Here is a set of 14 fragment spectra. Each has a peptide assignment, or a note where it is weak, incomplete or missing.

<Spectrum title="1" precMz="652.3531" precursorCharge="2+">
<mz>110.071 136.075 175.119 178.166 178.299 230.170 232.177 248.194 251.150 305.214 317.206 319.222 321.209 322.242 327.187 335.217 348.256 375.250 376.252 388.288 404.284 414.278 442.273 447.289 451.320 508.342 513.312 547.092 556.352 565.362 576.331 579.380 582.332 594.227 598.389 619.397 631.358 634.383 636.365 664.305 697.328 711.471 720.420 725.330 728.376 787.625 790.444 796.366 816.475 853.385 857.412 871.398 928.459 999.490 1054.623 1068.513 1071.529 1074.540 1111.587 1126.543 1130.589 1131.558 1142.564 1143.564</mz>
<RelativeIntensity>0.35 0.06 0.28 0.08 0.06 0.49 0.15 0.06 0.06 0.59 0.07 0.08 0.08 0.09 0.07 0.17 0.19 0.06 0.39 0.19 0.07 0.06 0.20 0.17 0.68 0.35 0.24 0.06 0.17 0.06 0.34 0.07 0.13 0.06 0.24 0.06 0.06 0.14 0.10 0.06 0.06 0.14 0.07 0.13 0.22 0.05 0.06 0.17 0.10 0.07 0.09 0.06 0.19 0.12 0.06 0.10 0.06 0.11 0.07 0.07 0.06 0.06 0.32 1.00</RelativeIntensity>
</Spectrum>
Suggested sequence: [+304.2071]-AAEC[+45.9877]AGK[+304.2071] (confidence 90%)
Organism: Mus musculus
Annotation: 451.320 [y(1)] | 305.214 [whole tag] | 376.252 [b(1)] | 508.342 [y(2)] | 576.331 [b(3)] | 728.376 [y(4)] | 348.256 [a(1)] | 928.459 [y(6)] | 796.366 [b(5)] | 447.289 [b(2)] | 725.330 [b(4)] | 857.412 [y(5)] | 853.385 [b(6)] | 579.380 [y(3)]

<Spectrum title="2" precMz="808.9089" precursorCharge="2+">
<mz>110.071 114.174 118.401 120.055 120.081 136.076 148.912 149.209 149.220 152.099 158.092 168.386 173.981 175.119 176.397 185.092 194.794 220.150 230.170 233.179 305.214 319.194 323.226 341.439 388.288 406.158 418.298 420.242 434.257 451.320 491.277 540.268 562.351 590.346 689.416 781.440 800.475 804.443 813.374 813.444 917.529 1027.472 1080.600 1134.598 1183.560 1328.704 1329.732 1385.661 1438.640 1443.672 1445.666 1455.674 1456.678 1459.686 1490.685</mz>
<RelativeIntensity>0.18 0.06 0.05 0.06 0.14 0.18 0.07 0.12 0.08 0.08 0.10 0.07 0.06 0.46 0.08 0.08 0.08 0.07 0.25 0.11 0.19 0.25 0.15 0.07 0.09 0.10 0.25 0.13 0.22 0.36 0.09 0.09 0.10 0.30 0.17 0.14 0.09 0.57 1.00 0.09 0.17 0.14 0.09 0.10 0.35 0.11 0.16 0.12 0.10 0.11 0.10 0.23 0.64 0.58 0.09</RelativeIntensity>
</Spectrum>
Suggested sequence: [+304.2071]-EGVVDIYNC[+45.9877]VR (confidence 90%)
Organism: Mus musculus
Annotation: 813.374 [y(6)] | 804.443 [b(5)] | 175.119 [y(1)] | 1183.560 [y(10)] | 590.346 [b(3)] | 434.257 [b(1)] | 305.214 [whole tag] | 136.076 [Y immonium] | 917.529 [b(6)] | 689.416 [b(4)] | 1027.472 [y(8)] | 562.351 [a(3)] | 158.092 [y(1)-NH3] | 406.158 [y(3)-NH3] | 491.277 [b(2)]

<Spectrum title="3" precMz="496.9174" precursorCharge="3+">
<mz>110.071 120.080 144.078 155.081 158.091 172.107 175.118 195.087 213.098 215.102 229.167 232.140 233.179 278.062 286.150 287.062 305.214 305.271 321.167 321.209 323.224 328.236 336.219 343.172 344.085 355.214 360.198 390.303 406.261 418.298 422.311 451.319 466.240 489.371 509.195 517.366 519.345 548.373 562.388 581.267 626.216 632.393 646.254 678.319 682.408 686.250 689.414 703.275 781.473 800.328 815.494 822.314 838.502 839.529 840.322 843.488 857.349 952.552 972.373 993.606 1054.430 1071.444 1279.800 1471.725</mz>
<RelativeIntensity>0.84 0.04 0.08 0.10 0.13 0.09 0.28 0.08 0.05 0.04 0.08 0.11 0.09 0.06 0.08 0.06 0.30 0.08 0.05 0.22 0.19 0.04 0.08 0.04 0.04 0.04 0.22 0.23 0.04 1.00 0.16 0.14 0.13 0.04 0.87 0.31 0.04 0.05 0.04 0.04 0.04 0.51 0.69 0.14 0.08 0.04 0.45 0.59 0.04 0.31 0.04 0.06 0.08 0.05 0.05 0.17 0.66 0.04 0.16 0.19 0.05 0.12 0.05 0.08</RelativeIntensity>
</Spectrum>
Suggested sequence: [+304.2071]-LVDGPGHC[+45.9877]QGR (confidence 90%)
Organism: Mus musculus
Annotation: 418.298 [b(1)] | 509.195 [y(4)] | 110.071 [H immonium] | 646.254 [y(5)] | 857.349 [y(8)] | 703.275 [y(6)] | 632.393 [b(3)] | 689.414 [b(4)] | 800.328 [y(7)] | 517.366 [b(2)] | 305.214 [whole tag] | 175.118 [y(1)] | 390.303 [a(1)] | 360.198 [y(3)] | 843.488 [b(6)] | 972.373 [y(9)] | 158.091 [y(1)-NH3] | 1071.444 [y(10)] | 232.140 [y(2)] | 155.081 [internal GP] | 195.087 [internal GH] | 287.062 [internal HC[+45.9877]] | 278.062 [internal C[+45.9877]Q] | 840.322 [y(8)-NH3] | 489.371 [a(2)] | 686.250 [y(6)-NH3] | 215.102 [internal VD] | 344.085 [internal GHC[+45.9877]] | 626.216 [internal PGHC[+45.9877]QG] | 815.494 [a(6)] | 343.172 [y(3)-NH3]

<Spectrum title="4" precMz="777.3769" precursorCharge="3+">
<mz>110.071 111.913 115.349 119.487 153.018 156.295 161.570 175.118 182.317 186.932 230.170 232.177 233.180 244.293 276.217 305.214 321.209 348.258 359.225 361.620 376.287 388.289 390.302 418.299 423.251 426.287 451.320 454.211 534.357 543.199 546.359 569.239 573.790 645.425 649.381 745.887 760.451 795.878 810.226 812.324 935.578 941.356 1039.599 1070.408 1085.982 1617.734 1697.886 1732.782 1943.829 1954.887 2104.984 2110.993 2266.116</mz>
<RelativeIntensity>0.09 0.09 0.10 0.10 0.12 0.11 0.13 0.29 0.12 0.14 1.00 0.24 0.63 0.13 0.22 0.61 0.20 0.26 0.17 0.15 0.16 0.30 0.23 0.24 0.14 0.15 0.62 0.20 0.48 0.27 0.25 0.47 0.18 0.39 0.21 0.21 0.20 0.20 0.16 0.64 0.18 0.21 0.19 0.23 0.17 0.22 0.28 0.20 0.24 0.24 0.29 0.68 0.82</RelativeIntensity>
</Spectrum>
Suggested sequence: [+304.2071]-C[+45.9877]DGADEEK[+304.2071]DDM[+15.9949]K[+304.2071] (confidence 90%)
Organism: Mus musculus
Annotation: 812.324 [b(5)] | 451.320 [y(1)] | 305.214 [whole tag] | 534.357 [y(2)-CH4SO] | 569.239 [b(2)] | 1697.886 [y(10)-CH4SO] | 1070.408 [b(7)] | 1617.734 [b(9)] | 649.381 [y(3)-CH4SO] | 454.211 [b(1)]

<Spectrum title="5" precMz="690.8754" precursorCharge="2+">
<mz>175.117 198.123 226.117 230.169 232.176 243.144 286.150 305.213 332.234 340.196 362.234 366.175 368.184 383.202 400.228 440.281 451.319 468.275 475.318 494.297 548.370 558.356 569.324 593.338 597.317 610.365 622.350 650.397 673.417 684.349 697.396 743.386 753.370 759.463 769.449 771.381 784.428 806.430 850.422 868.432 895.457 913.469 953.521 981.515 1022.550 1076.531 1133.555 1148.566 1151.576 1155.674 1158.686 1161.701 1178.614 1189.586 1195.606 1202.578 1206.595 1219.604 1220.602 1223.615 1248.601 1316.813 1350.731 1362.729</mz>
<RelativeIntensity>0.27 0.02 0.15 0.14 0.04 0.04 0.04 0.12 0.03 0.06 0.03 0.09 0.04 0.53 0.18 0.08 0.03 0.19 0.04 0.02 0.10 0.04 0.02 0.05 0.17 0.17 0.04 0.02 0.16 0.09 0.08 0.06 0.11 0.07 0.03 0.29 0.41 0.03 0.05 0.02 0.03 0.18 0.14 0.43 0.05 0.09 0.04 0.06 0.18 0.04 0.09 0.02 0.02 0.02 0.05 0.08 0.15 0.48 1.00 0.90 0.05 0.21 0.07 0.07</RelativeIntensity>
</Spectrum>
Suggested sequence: [+304.2071]-YESSPLPQR (confidence 99%)
Bond coverage: 7 of 8; Organism: Mus musculus; Order not shown by the fragments: P7-Q8
Annotation: 383.202 [y(3)-NH3] | 981.515 [b(6)] | 784.428 [y(7)] | 771.381 [b(4)] | 175.117 [y(1)] | 468.275 [b(1)] | 400.228 [y(3)] | 913.469 [y(8)] | 610.365 [y(5)] | 597.317 [b(2)] | 226.117 [internal PQ] | 953.521 [a(6)] | 305.213 [whole tag] | 753.370 [b(4)-H2O] | 684.349 [b(3)] | 697.396 [y(6)] | 440.281 [a(1)] | 340.196 [y(6)-H2O^2] | 743.386 [a(4)] | 593.338 [y(5)-NH3] | 850.422 [b(5)-H2O] | 286.150 [y(2)-NH3] | 895.457 [y(8)-H2O] | 198.123 [internal PQ-CO] | 868.432 [b(5)] | 569.324 [a(2)]

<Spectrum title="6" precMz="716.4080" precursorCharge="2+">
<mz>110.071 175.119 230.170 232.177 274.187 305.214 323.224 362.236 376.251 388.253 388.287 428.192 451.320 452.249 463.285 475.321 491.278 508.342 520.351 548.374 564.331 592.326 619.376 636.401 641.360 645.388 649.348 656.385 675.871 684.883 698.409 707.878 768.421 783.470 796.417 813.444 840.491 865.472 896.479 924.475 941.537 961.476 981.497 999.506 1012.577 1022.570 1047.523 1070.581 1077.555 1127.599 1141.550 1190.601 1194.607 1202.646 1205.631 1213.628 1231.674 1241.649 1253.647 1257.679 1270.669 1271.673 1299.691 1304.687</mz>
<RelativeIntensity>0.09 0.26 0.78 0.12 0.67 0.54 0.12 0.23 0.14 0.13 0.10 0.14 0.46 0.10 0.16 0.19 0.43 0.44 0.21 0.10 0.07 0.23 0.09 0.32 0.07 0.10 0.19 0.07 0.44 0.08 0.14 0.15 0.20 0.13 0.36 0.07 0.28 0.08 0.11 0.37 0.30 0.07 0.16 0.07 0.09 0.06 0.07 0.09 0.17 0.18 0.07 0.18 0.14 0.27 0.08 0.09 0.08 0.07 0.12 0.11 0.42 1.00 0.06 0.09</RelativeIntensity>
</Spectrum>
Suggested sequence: [+304.2071]-GETGFQGK[+304.2071] (confidence 99%)
Bond coverage: 7 of 7; Order not shown by the fragments: none
Annotation: 305.214 [whole tag] | 451.320 [y(1)] | 508.342 [y(2)] | 491.278 [b(2)] | 924.475 [b(6)] | 796.417 [b(5)] | 636.401 [y(3)] | 941.537 [y(6)] | 840.491 [y(5)] | 592.326 [b(3)] | 362.236 [b(1)] | 768.421 [a(5)] | 649.348 [b(4)] | 981.497 [b(7)] | 463.285 [a(2)] | 783.470 [y(4)] | 896.479 [a(6)] | 619.376 [y(3)-NH3] | 1070.581 [y(7)] | 564.331 [a(3)]

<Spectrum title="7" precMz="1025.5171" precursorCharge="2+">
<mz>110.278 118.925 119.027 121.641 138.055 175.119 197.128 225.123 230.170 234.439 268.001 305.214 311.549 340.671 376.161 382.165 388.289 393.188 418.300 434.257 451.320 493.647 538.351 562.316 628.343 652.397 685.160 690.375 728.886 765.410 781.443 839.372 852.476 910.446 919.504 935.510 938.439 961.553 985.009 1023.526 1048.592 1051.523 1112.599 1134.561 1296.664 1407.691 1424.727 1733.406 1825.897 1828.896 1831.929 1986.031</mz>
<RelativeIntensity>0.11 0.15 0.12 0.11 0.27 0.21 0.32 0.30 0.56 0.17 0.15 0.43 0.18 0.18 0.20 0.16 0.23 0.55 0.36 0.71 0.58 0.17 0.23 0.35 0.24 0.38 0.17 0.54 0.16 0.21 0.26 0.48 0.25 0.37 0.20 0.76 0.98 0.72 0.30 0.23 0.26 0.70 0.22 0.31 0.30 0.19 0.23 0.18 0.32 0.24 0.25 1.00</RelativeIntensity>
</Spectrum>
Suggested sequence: [+304.2071]-EQQC[+45.9877]VIM[+15.9949]AENSK[+304.2071] (confidence 90%)
Organism: Mus musculus
Annotation: 938.439 [b(5)] | 935.510 [y(6)-CH4SO] | 434.257 [b(1)] | 1051.523 [b(6)] | 451.320 [y(1)] | 690.375 [b(3)] | 839.372 [b(4)] | 305.214 [whole tag] | 652.397 [y(3)] | 910.446 [a(5)] | 562.316 [b(2)] | 1134.561 [b(7)-CH4SO] | 1296.664 [y(9)-CH4SO] | 781.443 [y(4)] | 1048.592 [y(7)-CH4SO] | 852.476 [y(5)] | 1023.526 [a(6)] | 1424.727 [y(10)-CH4SO] | 538.351 [y(2)] | 1112.599 [y(7)]

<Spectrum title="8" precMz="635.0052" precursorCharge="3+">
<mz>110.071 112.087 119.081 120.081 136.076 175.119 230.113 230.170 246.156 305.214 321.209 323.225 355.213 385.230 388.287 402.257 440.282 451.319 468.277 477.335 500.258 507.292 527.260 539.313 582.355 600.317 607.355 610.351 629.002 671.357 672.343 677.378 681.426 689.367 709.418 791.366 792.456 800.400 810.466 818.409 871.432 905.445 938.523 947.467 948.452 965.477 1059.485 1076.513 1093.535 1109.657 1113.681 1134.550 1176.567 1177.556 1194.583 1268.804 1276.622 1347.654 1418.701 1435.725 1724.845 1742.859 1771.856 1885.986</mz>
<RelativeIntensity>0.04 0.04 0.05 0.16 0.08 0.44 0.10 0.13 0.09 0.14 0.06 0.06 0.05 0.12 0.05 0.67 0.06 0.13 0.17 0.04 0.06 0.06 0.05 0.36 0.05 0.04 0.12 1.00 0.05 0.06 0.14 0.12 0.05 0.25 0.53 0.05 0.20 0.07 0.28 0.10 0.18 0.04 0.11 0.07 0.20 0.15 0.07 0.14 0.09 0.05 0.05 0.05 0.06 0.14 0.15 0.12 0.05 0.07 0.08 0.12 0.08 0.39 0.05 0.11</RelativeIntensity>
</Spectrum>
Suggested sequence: [+304.2071]-YAAVTQFEATDARR (confidence 99%)
Bond coverage: 10 of 13; Organism: Mus musculus; Order not shown by the fragments: A9-D11, A12-R13
Annotation: 610.351 [b(3)] | 402.257 [y(3)] | 709.418 [b(4)] | 175.119 [y(1)] | 539.313 [b(2)] | 810.466 [b(5)] | 689.367 [y(6)] | 792.456 [b(5)-H2O] | 948.452 [y(8)-NH3] | 468.277 [b(1)] | 120.081 [F immonium] | 965.477 [y(8)] | 1194.583 [y(10)] | 672.343 [y(6)-NH3] | 305.214 [whole tag] | 1076.513 [y(9)-NH3] | 1177.556 [y(10)-NH3] | 1435.725 [y(13)] | 385.230 [y(3)-NH3] | 938.523 [b(6)] | 230.113 [internal TQ] | 818.409 [y(7)] | 1093.535 [y(9)] | 1418.701 [y(13)-NH3] | 136.076 [Y immonium] | 800.400 [y(7)-H2O] | 947.467 [y(8)-H2O] | 1347.654 [y(12)-NH3] | 671.357 [y(6)-H2O] | 500.258 [y(4)-NH3] | 1176.567 [y(10)-H2O] | 440.282 [a(1)] | 681.426 [a(4)] | 1276.622 [y(11)-NH3] | 582.355 [a(3)] | 629.002 [parent-H2O^3] | 112.087 [R-NH3 immonium] | 600.317 [y(5)-H2O]

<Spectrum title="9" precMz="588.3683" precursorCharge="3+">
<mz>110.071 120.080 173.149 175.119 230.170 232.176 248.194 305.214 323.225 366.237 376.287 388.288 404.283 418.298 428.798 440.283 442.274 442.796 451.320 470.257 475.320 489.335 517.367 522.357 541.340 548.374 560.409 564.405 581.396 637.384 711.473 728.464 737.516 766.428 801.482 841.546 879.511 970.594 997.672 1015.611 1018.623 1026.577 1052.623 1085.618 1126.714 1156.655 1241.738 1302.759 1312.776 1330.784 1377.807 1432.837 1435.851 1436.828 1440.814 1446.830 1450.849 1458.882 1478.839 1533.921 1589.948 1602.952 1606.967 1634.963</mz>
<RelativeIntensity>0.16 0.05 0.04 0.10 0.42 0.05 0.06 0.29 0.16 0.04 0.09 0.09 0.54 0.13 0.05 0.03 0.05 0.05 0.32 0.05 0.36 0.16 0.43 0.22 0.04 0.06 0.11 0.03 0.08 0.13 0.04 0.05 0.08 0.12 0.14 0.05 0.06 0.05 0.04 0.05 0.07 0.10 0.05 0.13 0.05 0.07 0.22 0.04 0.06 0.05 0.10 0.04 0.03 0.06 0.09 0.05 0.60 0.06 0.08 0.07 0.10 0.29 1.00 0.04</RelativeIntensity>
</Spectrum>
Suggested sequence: [+304.2071]-K[+304.2071]IFDEAK[+304.2071] (confidence 60%) or [+304.2071]-K[+304.2071]IFEDAK[+304.2071] (confidence 15%) or [+304.2071]-K[+304.2071]FIDEAK[+304.2071] (confidence 5%)
These differ by one swap of neighbours.
Annotation, assuming the first: 451.320 [y(1)] | 305.214 [whole tag] | 522.357 [y(2)] | 1241.738 [b(5)] | 766.428 [y(4)] | 1026.577 [y(6)] | 737.516 [b(1)] | 1312.776 [b(6)] | 120.080 [F immonium] | 997.672 [b(3)]

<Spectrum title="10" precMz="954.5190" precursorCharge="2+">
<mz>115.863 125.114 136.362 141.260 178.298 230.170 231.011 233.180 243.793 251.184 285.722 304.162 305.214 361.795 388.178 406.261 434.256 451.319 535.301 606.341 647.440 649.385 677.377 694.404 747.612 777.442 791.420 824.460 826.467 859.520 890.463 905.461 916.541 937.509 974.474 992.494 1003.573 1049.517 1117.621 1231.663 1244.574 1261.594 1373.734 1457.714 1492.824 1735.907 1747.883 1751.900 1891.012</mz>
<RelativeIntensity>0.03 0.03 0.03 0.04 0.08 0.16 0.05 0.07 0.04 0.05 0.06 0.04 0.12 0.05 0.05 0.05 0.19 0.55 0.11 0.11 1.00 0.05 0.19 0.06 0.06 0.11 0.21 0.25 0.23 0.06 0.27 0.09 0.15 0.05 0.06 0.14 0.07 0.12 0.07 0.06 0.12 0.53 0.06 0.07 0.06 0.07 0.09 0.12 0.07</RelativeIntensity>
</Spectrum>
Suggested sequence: [+304.2071]-ETAANNSGPDPVK[+304.2071] (confidence 99%)
Bond coverage: 10 of 12; Organism: Mus musculus; Order not shown by the fragments: P9-D10, P11-V12
Annotation: 647.440 [y(3)] | 451.319 [y(1)] | 1261.594 [b(10)] | 791.420 [b(5)] | 677.377 [b(4)] | 434.256 [b(1)] | 916.541 [y(6)] | 992.494 [b(7)] | 1049.517 [b(8)] | 1244.574 [b(10)-NH3] | 305.214 [whole tag] | 606.341 [b(3)] | 535.301 [b(2)] | 905.461 [b(6)] | 1117.621 [y(8)] | 1457.714 [b(12)] | 1003.573 [y(7)] | 1231.663 [y(9)] | 1373.734 [y(11)] | 859.520 [y(5)] | 406.261 [a(1)] | 649.385 [a(4)]

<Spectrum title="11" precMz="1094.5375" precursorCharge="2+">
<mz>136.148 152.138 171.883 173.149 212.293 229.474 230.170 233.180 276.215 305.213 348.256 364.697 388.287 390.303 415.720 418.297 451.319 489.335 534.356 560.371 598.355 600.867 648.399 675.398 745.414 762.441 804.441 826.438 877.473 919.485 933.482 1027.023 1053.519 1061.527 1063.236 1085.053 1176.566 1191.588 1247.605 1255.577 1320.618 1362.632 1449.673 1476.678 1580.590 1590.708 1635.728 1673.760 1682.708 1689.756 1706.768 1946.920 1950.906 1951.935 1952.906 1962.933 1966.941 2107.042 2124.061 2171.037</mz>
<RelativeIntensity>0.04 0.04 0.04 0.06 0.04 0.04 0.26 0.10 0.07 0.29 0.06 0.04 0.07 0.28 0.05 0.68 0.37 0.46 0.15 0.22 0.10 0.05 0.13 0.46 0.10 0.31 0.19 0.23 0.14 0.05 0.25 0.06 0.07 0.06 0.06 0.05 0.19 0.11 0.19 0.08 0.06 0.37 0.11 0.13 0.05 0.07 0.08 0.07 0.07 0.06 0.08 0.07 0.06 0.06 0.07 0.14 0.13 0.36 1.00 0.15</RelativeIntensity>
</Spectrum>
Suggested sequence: [+304.2071]-LAADEEENADNNM[+15.9949]K[+304.2071] (confidence 99%)
Bond coverage: 12 of 13; Organism: Mus musculus; Order not shown by the fragments: E7-N8
Annotation: 418.297 [b(1)] | 675.398 [b(4)] | 489.335 [b(2)] | 451.319 [y(1)] | 1362.632 [b(10)] | 762.441 [y(4)-CH4SO] | 305.213 [whole tag] | 390.303 [a(1)] | 933.482 [b(6)] | 826.438 [y(4)] | 560.371 [b(3)] | 1247.605 [b(9)] | 1176.566 [b(8)] | 804.441 [b(5)] | 534.356 [y(2)-CH4SO] | 877.473 [y(5)-CH4SO] | 648.399 [y(3)-CH4SO] | 1476.678 [b(11)] | 1191.588 [y(8)-CH4SO] | 1449.673 [y(10)-CH4SO] | 598.355 [y(2)] | 1706.768 [y(13)-CH4SO] | 1255.577 [y(8)] | 1635.728 [y(12)-CH4SO] | 1673.760 [b(13)-CH4SO] | 1590.708 [b(12)] | 1682.708 [y(12)-NH3]

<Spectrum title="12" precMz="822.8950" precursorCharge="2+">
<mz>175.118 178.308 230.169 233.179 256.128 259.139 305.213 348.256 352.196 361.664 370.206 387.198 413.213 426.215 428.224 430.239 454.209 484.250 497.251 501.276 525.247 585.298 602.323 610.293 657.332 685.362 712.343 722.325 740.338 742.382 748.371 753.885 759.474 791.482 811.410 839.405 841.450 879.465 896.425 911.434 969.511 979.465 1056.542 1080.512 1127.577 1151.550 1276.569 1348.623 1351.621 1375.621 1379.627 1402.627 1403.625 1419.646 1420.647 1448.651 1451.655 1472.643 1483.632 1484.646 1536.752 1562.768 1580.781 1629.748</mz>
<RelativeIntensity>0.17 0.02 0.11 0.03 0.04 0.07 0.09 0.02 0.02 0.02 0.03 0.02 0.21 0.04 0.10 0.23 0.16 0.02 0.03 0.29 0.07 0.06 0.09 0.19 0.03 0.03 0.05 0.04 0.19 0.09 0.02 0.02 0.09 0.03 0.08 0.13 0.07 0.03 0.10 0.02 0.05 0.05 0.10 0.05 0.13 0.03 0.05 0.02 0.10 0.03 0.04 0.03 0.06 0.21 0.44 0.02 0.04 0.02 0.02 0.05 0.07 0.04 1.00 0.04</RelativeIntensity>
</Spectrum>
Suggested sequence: [+304.2071]-C[+45.9877]ASQVGM[+15.9949]TAPGTR (confidence 90%)
Organism: Mus musculus
Annotation: 501.276 [y(5)] | 430.239 [y(4)] | 413.213 [y(4)-NH3] | 740.338 [b(4)] | 175.118 [y(1)] | 454.209 [b(1)] | 1127.577 [y(12)-CH4SO] | 839.405 [b(5)] | 896.425 [b(6)] | 1056.542 [y(11)-CH4SO] | 305.213 [whole tag] | 602.323 [y(6)] | 742.382 [y(8)-CH4SO] | 811.410 [a(5)] | 525.247 [b(2)] | 259.139 [y(2)-NH3] | 841.450 [y(9)-CH4SO] | 585.298 [y(6)-NH3] | 979.465 [b(7)-CH4SO] | 969.511 [y(10)-CH4SO] | 1080.512 [b(8)-CH4SO] | 712.343 [a(4)] | 256.128 [internal PGT] | 426.215 [a(1)] | 722.325 [b(4)-H2O] | 497.251 [a(2)] | 1151.550 [b(9)-CH4SO] | 685.362 [y(7)-CH4SO] | 484.250 [y(5)-NH3]

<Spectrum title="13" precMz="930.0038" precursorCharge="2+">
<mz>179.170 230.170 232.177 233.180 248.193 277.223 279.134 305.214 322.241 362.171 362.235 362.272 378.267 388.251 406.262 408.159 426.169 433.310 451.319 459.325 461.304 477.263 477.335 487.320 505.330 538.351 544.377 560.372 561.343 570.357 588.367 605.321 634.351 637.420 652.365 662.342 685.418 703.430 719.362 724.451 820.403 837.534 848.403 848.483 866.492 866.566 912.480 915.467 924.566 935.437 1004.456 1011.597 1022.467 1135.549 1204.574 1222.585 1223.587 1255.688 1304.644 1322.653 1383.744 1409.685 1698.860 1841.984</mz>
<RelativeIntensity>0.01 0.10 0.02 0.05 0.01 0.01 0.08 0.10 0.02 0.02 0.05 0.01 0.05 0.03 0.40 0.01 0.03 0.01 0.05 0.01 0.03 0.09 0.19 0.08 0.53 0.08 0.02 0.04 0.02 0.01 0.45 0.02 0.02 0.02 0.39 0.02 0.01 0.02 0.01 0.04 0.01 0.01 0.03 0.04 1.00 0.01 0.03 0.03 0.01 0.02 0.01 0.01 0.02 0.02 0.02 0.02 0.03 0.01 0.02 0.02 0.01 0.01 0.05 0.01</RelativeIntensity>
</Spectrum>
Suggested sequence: [+304.2071]-GDQGGESSLSVSK[+304.2071] (confidence 90%)
Bond coverage: 12 of 12; Organism: Mus musculus; Order not shown by the fragments: none
Annotation: 305.214 [whole tag] | 477.263 [b(2)] | 538.351 [y(2)] | 362.235 [b(1)] | 451.319 [y(1)] | 724.451 [y(4)] | 848.403 [b(6)] | 605.321 [b(3)] | 935.437 [b(7)] | 634.351 [a(4)] | 1135.549 [b(9)] | 1022.467 [b(8)] | 637.420 [y(3)] | 662.342 [b(4)] | 1204.574 [b(10)-H2O] | 1222.585 [b(10)] | 1004.456 [b(8)-H2O] | 924.566 [y(6)] | 719.362 [b(5)] | 837.534 [y(5)] | 1011.597 [y(7)] | 433.310 [y(1)-H2O]

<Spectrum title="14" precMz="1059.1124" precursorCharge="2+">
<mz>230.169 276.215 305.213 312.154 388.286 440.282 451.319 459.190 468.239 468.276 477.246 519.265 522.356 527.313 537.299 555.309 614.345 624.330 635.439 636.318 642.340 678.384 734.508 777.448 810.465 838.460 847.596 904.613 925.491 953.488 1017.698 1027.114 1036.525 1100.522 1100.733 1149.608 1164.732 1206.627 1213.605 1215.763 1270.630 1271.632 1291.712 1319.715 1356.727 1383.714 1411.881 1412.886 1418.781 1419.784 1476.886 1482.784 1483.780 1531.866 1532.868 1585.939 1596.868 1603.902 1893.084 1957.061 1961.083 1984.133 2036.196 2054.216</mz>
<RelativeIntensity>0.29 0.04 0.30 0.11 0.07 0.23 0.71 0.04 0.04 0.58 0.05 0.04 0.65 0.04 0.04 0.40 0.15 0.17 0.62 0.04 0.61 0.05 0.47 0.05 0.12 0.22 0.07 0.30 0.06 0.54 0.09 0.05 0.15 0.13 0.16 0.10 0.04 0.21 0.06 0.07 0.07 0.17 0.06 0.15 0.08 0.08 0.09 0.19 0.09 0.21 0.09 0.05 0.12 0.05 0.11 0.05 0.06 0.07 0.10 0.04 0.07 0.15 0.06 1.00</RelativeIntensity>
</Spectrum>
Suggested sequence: [+304.2071]-YSSPVDM[+15.9949]LGIVLAK[+304.2071] (confidence 99%)
Bond coverage: 12 of 13; Organism: Mus musculus; Order not shown by the fragments: P4-V5
Annotation: 451.319 [y(1)] | 522.356 [y(2)] | 635.439 [y(3)] | 642.340 [b(3)] | 468.276 [b(1)] | 953.488 [b(6)] | 734.508 [y(4)] | 555.309 [b(2)] | 904.613 [y(6)] | 305.213 [whole tag] | 440.282 [a(1)] | 838.460 [b(5)] | 1206.627 [b(9)-CH4SO] | 624.330 [b(3)-H2O] | 1100.733 [y(8)-CH4SO] | 1319.715 [b(10)-CH4SO] | 614.345 [a(3)] | 1036.525 [b(7)-CH4SO] | 1100.522 [b(7)] | 810.465 [a(5)] | 312.154 [internal PVD] | 1149.608 [b(8)-CH4SO] | 1411.881 [y(11)-CH4SO] | 1017.698 [y(7)] | 1418.781 [b(11)-CH4SO] | 1383.714 [b(10)] | 1270.630 [b(9)] | 1215.763 [y(9)-CH4SO] | 847.596 [y(5)] | 925.491 [a(6)] | 1213.605 [b(8)] | 1027.114 [parent-CH4SO^2] | 1482.784 [b(11)] | 1585.939 [y(13)-CH4SO] | 1531.866 [b(12)-CH4SO] | 527.313 [a(2)] | 459.190 [internal PVDM[+15.9949]] | 537.299 [b(2)-H2O] | 1164.732 [y(8)]

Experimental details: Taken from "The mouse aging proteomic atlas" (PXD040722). The biological source of the sample is Mus musculus. Peptides were generated by digestion with trypsin. The instrument was Orbitrap Fusion Lumos.